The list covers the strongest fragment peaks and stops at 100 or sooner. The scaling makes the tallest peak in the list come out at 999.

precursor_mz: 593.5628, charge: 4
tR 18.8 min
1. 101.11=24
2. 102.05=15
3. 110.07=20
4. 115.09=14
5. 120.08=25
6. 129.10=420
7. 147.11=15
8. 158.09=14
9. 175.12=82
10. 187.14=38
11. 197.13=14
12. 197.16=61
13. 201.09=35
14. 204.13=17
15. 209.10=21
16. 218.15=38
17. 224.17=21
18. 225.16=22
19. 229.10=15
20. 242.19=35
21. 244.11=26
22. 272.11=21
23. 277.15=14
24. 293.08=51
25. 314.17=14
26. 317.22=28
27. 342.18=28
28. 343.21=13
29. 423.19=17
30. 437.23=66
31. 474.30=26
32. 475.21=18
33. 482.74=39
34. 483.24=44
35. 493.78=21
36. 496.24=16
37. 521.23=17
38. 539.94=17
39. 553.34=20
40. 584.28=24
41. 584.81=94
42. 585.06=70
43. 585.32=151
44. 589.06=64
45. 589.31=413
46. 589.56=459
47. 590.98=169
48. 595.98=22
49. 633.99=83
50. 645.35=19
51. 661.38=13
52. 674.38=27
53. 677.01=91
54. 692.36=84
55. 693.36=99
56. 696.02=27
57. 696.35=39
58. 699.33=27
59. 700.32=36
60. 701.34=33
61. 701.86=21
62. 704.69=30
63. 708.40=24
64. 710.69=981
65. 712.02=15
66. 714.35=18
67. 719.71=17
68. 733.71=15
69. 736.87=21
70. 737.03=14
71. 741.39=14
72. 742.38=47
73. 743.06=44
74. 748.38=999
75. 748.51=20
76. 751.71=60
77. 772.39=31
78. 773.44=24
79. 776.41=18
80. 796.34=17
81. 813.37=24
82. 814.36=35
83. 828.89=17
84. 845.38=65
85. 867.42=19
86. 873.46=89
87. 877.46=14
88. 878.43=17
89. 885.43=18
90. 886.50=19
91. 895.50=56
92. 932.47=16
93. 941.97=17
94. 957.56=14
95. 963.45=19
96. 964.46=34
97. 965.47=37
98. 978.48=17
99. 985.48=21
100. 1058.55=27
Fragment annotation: 175.12: y1 +R; 474.30: y4 +VTV; 674.38: y6 +AE; 932.47: y8 +EE; 736.87: y13++; 772.39: y14++ +A; 590.98: y16+++ +AR; 633.99: y17+++ +E; 677.01: y18+++ +E; 710.69: y19+++ +T; 748.38: y20+++ +L; 242.19: b2 +KL; 158.09: y1-NH3; 692.36: y12-H2O++; 877.46: y16-NH3++; 941.97: y17-NH3++; 224.17: b2-H2O; 225.16: b2-NH3; 584.28: b5-NH3; 776.41: b14-NH3++; 101.11: a1; 589.06: prec-H2O++++; 589.31: prec-NH3++++; 201.09: int(EA); 102.05: Imm-E; 589.56: prec-NH3++++ isotope
Likeliest peptide: KLTEEARAAQNAREEAEVTVR
Posterior probability: 99%
Modifications: none
Chemical formula: C97H167N33O36
Bond coverage: 11 of 20
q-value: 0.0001
From protein: Uncharacterized protein (Amuc_1473, B2UL22)
Position in protein: 132-152
Organism: Akkermansia muciniphila
Order not shown by the fragments: A6-R7, A9-R13, A16-E17, V18-V20

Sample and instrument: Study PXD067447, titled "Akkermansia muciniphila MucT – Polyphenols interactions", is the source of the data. Organism(s): Akkermansia muciniphila ATCC BAA-835. The study examines how the gut bacterium Akkermansia muciniphila MucT adapts at the proteome level to dietary proanthocyanidins, with attention to iron acquisition and xenosiderophore uptake. Cultures were grown in basal medium with cranberry PACs, grape skin PACs, urolithin A or a vehicle control, in triplicate, and harvested after 12 and 21 hours. Sample conditions: strain: MucT (ATCC BAA-835); material: cells; medium: basal medium; treatment: vehicle control; time: 21 h. The protein sample was treated with trypsin for digestion. These are HCD spectra acquired on Orbitrap Exploris 480.